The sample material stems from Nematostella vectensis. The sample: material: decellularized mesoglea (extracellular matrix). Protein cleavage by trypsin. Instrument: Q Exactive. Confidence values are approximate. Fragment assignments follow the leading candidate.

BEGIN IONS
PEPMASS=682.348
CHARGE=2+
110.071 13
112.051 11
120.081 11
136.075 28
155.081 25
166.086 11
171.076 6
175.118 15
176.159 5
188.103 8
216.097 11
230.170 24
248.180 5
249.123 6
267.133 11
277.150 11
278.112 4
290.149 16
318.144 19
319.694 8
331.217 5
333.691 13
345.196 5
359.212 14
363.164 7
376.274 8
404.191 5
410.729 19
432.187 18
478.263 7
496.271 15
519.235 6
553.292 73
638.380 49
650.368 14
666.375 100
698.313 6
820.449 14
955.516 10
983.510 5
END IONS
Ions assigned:
y1	166.09
y2	267.13
y6	698.31
b1	359.21
b2	496.27
b3	553.29
b4	666.38
b6	820.45
b6++	410.73
b7	983.51
y2-H2O	249.12
y3-H2O	363.16
b2-H2O	478.26
a1	331.22
a4	638.38
a7	955.52
int PG	155.08
int NT-CO	188.10
int NT	216.10
int YN	278.11
int PGY	318.14
int PGYN	432.19
imm H	110.07
imm F	120.08
imm Y	136.08
tag ion	230.17
Candidate: (+229.16)-EHGLPGYNTF
ID confidence: 99%
Bond coverage: 8 of 9; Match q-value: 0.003; Protein's organism: Nematostella vectensis; Termini: one end was not made by the enzyme; Residues the ladder does not order: P5-G6